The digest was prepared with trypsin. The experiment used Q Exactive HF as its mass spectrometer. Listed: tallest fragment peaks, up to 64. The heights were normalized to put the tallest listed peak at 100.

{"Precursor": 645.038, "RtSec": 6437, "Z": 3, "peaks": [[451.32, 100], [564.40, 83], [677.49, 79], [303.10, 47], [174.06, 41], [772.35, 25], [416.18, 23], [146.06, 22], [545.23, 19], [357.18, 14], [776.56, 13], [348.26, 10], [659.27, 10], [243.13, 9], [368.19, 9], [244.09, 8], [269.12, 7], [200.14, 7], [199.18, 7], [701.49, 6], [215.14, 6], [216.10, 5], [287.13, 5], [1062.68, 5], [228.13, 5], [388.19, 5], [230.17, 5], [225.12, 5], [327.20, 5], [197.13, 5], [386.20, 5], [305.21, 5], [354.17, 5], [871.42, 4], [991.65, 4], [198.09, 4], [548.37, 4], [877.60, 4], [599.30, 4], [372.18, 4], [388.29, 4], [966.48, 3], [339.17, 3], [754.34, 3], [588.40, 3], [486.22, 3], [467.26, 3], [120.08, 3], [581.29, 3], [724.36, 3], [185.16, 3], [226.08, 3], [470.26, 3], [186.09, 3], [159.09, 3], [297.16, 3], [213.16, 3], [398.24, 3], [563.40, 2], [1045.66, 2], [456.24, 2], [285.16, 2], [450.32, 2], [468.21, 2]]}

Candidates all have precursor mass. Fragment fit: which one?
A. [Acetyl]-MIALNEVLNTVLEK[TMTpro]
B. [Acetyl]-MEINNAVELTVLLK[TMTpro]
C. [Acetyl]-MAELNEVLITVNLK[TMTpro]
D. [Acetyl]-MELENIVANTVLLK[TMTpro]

Pick D, [Acetyl]-MELENIVANTVLLK[TMTpro]. Series b and y, matched ions: 2 for A, 8 for B, 4 for C and 14 for D.

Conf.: firm
Annotated peaks: 146.06 (a1), 174.06 (b1), 185.16 (internal IV-CO), 186.09 (internal AN), 198.09 (internal NT-H2O), 200.14 (internal NI-CO), 213.16 (internal IV), 215.14 (internal EL-CO), 216.10 (internal NT), 225.12 (internal EL-H2O), 226.08 (internal EN-H2O), 228.13 (internal NI), 243.13 (internal EL), 244.09 (internal EN), 269.12 (internal ANT-H2O), 285.16 (internal VAN), 287.13 (internal ANT), 303.10 (b2), 305.21 (whole tag), 327.20 (internal NIV), 339.17 (internal LEN-H2O), 354.17 (internal ELE-H2O), 357.18 (internal LEN), 372.18 (internal ELE), 386.20 (internal VANT), 388.19 (a3), 398.24 (internal NIVA), 416.18 (b3), 451.32 (y1), 456.24 (internal ENIV), 470.26 (internal LENI), 486.22 (internal ELEN), 545.23 (b4), 564.40 (y2), 659.27 (b5), 677.49 (y3), 754.34 (b6-H2O), 772.35 (b6), 776.56 (y4), 871.42 (b7), 877.60 (y5), 991.65 (y6), 1045.66 (y7-NH3), 1062.68 (y7)